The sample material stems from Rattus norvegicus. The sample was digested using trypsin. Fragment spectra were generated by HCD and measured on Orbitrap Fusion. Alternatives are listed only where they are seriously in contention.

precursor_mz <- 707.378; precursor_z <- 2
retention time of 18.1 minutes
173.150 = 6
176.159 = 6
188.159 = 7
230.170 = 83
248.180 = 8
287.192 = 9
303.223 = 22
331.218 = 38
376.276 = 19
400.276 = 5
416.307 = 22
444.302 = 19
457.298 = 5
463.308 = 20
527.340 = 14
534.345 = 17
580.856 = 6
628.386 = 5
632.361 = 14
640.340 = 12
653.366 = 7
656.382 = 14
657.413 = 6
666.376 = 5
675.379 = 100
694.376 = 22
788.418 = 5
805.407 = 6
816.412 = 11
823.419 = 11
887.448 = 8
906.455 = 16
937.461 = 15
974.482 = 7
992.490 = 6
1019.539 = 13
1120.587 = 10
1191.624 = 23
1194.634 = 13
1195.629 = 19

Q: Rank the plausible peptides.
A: {"(tmt)-TLM(ox)EC(cam)ASK(tmt)": "almost certain, 99%"}

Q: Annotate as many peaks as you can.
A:
y1 +K(tmt): 376.276
y2 +S: 463.308
y3 +A: 534.345
y4 +C(cam): 694.376
y5 +E: 823.419
b1 +(tmt)-T: 331.218
b2 +L: 444.302
y5-H2O: 805.407
y6-CH4SO: 906.455
y7-CH4SO: 1019.539
b3-CH4SO: 527.340
b4-CH4SO: 656.382
b5-CH4SO: 816.412
b6-CH4SO: 887.448
b7-CH4SO: 974.482
a1: 303.223
a2: 416.307
p-CH4SO(2+): 675.379
whole tag: 230.170

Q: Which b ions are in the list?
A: b1 and b2.